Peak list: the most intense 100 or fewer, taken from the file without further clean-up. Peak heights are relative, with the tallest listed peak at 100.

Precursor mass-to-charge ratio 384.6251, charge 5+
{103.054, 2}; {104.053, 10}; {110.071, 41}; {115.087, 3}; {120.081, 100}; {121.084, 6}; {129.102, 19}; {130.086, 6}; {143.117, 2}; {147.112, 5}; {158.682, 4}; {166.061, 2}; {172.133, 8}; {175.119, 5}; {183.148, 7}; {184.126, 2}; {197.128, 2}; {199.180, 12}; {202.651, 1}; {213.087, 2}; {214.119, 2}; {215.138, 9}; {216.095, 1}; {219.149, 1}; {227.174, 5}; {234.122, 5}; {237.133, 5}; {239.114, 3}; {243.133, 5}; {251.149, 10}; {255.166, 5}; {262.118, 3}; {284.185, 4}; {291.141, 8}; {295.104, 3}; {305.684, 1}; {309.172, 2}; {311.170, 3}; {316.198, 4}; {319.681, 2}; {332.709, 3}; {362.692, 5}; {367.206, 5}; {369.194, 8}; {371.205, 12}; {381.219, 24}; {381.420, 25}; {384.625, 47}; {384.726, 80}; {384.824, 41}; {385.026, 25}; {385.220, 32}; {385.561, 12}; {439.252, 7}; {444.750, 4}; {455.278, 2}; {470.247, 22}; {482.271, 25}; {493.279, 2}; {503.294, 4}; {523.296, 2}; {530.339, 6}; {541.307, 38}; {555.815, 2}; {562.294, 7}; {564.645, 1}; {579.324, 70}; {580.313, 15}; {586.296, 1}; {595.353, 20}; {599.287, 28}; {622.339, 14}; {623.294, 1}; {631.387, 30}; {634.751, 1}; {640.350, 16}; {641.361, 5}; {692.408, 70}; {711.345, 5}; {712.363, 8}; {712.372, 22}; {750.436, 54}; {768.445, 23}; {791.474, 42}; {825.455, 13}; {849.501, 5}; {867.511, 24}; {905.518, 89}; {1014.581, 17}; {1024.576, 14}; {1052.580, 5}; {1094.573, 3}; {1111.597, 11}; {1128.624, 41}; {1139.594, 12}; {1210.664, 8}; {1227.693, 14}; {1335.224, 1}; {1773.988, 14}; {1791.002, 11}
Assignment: PIRPDIVNFVHTNLRK 0.99
Chemical formula: C87H143N27O22
Mass error: -0.5 ppm
Precursor neutral mass: 1918.089 Da
Annotated peaks: 110.07: imm(H), 120.08: imm(F), 121.08: imm(F) iso1, 129.10: y1-H2O, 130.09: y1-NH3, 147.11: y1, 175.12: b3-H2O²⁺, 183.15: a2, 184.13: b3²⁺, 213.09: int(PD), 214.12: int(VN), 216.10: int(TN), 234.12: int(NF-CO), 237.13: int(VH), 239.11: int(HT), 262.12: int(NF), 316.20: y5²⁺, 381.22: prec-NH3⁵⁺, 381.42: prec-NH3⁵⁺ iso1, 384.63: prec⁵⁺, 384.82: prec⁵⁺ iso1, 385.03: prec⁵⁺ iso2, 444.75: b8-NH3²⁺, 482.27: int(IRPD), 530.34: y4, 555.82: y9-H2O²⁺, 562.29: b5-NH3, 579.32: b5, 631.39: y5, 692.41: b6, 750.44: y6-H2O, 768.45: y6, 791.47: b7, 849.50: y7-H2O, 867.51: y7, 905.52: b8, 1014.58: y8, 1052.58: b9, 1111.60: y9-NH3, 1128.62: y9, 1210.66: y10-NH3, 1227.69: y10

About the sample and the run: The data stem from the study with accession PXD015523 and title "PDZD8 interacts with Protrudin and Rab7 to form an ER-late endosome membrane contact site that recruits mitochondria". The origin of the sample is Homo sapiens. The study identifies interaction partners of the ER protein PDZD8 and of Protrudin (ZFYVE27) to characterise an ER–late endosome membrane contact site. Endogenous proteins were immunoprecipitated from crosslinked HCT116 cells with anti-PDZD8 or anti-Protrudin antibodies, or without antibody as control, in three biological replicates each, and analysed by label-free mass spectrometry. Sample details: strain: HCT116; material: cells; treatment: DSP crosslinking; extract: immunoprecipitation, on-bead tryptic digest. The protease used was trypsin. Spectra from Q Exactive Plus. Multiply charged fragments may be listed at their singly charged m/z, since the data were charge-deconvoluted.